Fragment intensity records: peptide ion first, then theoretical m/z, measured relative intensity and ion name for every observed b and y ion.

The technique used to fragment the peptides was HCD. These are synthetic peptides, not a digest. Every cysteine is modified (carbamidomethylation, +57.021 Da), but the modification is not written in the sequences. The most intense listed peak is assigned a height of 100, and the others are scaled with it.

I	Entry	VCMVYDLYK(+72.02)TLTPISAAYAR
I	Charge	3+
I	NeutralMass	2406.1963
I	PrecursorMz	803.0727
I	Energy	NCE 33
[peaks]
- productMz = 175.119 | I = 10 | ann = y_1
- productMz = 246.156 | I = 2 | ann = y_2
- productMz = 424.735 | I = 8 | ann = y_8^2
- productMz = 475.259 | I = 2 | ann = y_9^2
- productMz = 480.257 | I = 3 | ann = y_4
- productMz = 551.294 | I = 5 | ann = y_5
- productMz = 638.326 | I = 22 | ann = y_6
- productMz = 653.279 | I = 2 | ann = b_5
- productMz = 751.410 | I = 8 | ann = y_7
- productMz = 820.456 | I = 3 | ann = y_14^2
- productMz = 848.462 | I = 100 | ann = y_8
- productMz = 949.510 | I = 39 | ann = y_9
- productMz = 1062.594 | I = 13 | ann = y_10
- productMz = 1163.642 | I = 20 | ann = y_11
- productMz = 1363.758 | I = 4 | ann = y_12
- productMz = 1526.821 | I = 1 | ann = y_13

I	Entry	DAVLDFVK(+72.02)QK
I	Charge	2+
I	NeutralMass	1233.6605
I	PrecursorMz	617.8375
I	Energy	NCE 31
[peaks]
- productMz = 147.113 | I = 19 | ann = y_1
- productMz = 187.071 | I = 70 | ann = b_2
- productMz = 275.171 | I = 12 | ann = y_2
- productMz = 286.140 | I = 60 | ann = b_3
- productMz = 361.216 | I = 2 | ann = y_5^2
- productMz = 475.287 | I = 39 | ann = y_3
- productMz = 514.251 | I = 5 | ann = b_5
- productMz = 574.356 | I = 18 | ann = y_4
- productMz = 721.424 | I = 52 | ann = y_5
- productMz = 760.388 | I = 1 | ann = b_7
- productMz = 836.451 | I = 60 | ann = y_6
- productMz = 949.535 | I = 100 | ann = y_7
- productMz = 1048.604 | I = 5 | ann = y_8

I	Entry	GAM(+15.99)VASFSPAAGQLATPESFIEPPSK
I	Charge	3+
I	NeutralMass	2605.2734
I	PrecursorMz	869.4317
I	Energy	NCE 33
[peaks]
- productMz = 129.066 | I = 8 | ann = b_2
- productMz = 147.113 | I = 66 | ann = y_1
- productMz = 276.101 | I = 26 | ann = b_3
- productMz = 331.198 | I = 5 | ann = y_3
- productMz = 375.170 | I = 10 | ann = b_4
- productMz = 428.250 | I = 100 | ann = y_4
- productMz = 446.207 | I = 6 | ann = b_5
- productMz = 533.239 | I = 6 | ann = b_6
- productMz = 557.293 | I = 8 | ann = y_5
- productMz = 904.477 | I = 13 | ann = y_8
- productMz = 920.478 | I = 18 | ann = y_18^2
- productMz = 1033.520 | I = 7 | ann = y_9
- productMz = 1081.044 | I = 56 | ann = y_21^2
- productMz = 1130.573 | I = 42 | ann = y_10
- productMz = 1231.620 | I = 10 | ann = y_11

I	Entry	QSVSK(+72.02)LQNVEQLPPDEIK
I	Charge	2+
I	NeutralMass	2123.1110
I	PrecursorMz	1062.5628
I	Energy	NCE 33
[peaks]
- productMz = 147.113 | I = 6 | ann = y_1
- productMz = 216.098 | I = 4 | ann = b_2
- productMz = 260.197 | I = 3 | ann = y_2
- productMz = 315.166 | I = 6 | ann = b_3
- productMz = 389.239 | I = 2 | ann = y_3
- productMz = 601.319 | I = 12 | ann = y_5
- productMz = 602.314 | I = 4 | ann = b_5
- productMz = 698.372 | I = 100 | ann = y_6
- productMz = 811.456 | I = 6 | ann = y_7
- productMz = 1068.557 | I = 5 | ann = y_9
- productMz = 1281.668 | I = 4 | ann = y_11
- productMz = 1409.727 | I = 3 | ann = y_12

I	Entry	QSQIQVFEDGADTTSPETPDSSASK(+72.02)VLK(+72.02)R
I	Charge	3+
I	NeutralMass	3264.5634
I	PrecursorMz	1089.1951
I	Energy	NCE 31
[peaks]
- productMz = 175.119 | I = 52 | ann = y_1
- productMz = 344.156 | I = 12 | ann = b_3
- productMz = 375.235 | I = 39 | ann = y_2
- productMz = 457.241 | I = 27 | ann = b_4
- productMz = 473.290 | I = 1 | ann = y_7^2
- productMz = 488.319 | I = 33 | ann = y_3
- productMz = 585.299 | I = 12 | ann = b_5
- productMz = 587.388 | I = 26 | ann = y_4
- productMz = 666.362 | I = 77 | ann = y_11^2
- productMz = 684.367 | I = 46 | ann = b_6
- productMz = 716.886 | I = 29 | ann = y_12^2
- productMz = 781.407 | I = 4 | ann = y_13^2
- productMz = 787.504 | I = 14 | ann = y_5
- productMz = 829.933 | I = 48 | ann = y_14^2
- productMz = 831.436 | I = 27 | ann = b_7
- productMz = 873.449 | I = 26 | ann = y_15^2
- productMz = 945.573 | I = 15 | ann = y_7
- productMz = 960.479 | I = 8 | ann = b_8
- productMz = 974.497 | I = 6 | ann = y_17^2
- productMz = 1032.605 | I = 14 | ann = y_8
- productMz = 1119.637 | I = 9 | ann = y_9
- productMz = 1132.527 | I = 2 | ann = b_10
- productMz = 1203.564 | I = 8 | ann = b_11
- productMz = 1234.664 | I = 24 | ann = y_10
- productMz = 1331.717 | I = 100 | ann = y_11
- productMz = 1419.639 | I = 6 | ann = b_13
- productMz = 1432.764 | I = 9 | ann = y_12
- productMz = 1520.686 | I = 2 | ann = b_14
- productMz = 1658.859 | I = 26 | ann = y_14
- productMz = 1745.892 | I = 1 | ann = y_15
- productMz = 1833.814 | I = 3 | ann = b_17
- productMz = 1934.861 | I = 2 | ann = b_18

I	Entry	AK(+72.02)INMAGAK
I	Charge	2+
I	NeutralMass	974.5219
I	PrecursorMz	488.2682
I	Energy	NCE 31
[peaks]
- productMz = 147.113 | I = 100 | ann = y_1
- productMz = 218.150 | I = 7 | ann = y_2
- productMz = 272.160 | I = 41 | ann = b_2
- productMz = 275.171 | I = 15 | ann = y_3
- productMz = 346.208 | I = 10 | ann = y_4
- productMz = 351.186 | I = 3 | ann = b_6^2
- productMz = 385.245 | I = 6 | ann = b_3
- productMz = 452.750 | I = 12 | ann = y_8^2
- productMz = 477.249 | I = 5 | ann = y_5
- productMz = 499.287 | I = 1 | ann = b_4
- productMz = 591.292 | I = 33 | ann = y_6
- productMz = 630.328 | I = 6 | ann = b_5
- productMz = 704.376 | I = 50 | ann = y_7
- productMz = 758.387 | I = 3 | ann = b_7
- productMz = 904.492 | I = 1 | ann = y_8

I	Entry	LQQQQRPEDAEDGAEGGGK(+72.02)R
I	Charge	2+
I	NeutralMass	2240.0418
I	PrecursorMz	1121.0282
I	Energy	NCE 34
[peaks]
- productMz = 175.119 | I = 61 | ann = y_1
- productMz = 546.299 | I = 32 | ann = y_5
- productMz = 803.401 | I = 100 | ann = y_8
- productMz = 918.428 | I = 37 | ann = y_9
- productMz = 936.428 | I = 29 | ann = y_17^2
- productMz = 1118.507 | I = 48 | ann = y_11
- productMz = 1123.549 | I = 61 | ann = b_9
- productMz = 1438.656 | I = 51 | ann = b_12
- productMz = 1459.630 | I = 28 | ann = y_14

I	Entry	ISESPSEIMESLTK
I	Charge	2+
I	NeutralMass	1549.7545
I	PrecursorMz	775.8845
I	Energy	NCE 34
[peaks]
- productMz = 147.113 | I = 17 | ann = y_1
- productMz = 201.123 | I = 39 | ann = b_2
- productMz = 248.160 | I = 12 | ann = y_2
- productMz = 330.166 | I = 10 | ann = b_3
- productMz = 361.245 | I = 7 | ann = y_3
- productMz = 417.198 | I = 4 | ann = b_4
- productMz = 448.277 | I = 20 | ann = y_4
- productMz = 514.251 | I = 5 | ann = b_5
- productMz = 567.789 | I = 24 | ann = y_10^2
- productMz = 577.319 | I = 22 | ann = y_5
- productMz = 611.305 | I = 8 | ann = y_11^2
- productMz = 708.360 | I = 49 | ann = y_6
- productMz = 821.444 | I = 27 | ann = y_7
- productMz = 950.486 | I = 20 | ann = y_8
- productMz = 1037.518 | I = 37 | ann = y_9
- productMz = 1134.571 | I = 100 | ann = y_10
- productMz = 1221.603 | I = 40 | ann = y_11
- productMz = 1350.646 | I = 18 | ann = y_12
- productMz = 1437.678 | I = 27 | ann = y_13

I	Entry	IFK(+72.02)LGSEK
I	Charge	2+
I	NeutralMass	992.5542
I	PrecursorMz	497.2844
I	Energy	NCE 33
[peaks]
- productMz = 147.113 | I = 27 | ann = y_1
- productMz = 261.160 | I = 13 | ann = b_2
- productMz = 276.155 | I = 10 | ann = y_2
- productMz = 363.187 | I = 11 | ann = y_3
- productMz = 367.208 | I = 5 | ann = y_6^2
- productMz = 420.209 | I = 49 | ann = y_4
- productMz = 440.742 | I = 14 | ann = y_7^2
- productMz = 461.276 | I = 23 | ann = b_3
- productMz = 533.293 | I = 73 | ann = y_5
- productMz = 733.409 | I = 100 | ann = y_6
- productMz = 880.477 | I = 87 | ann = y_7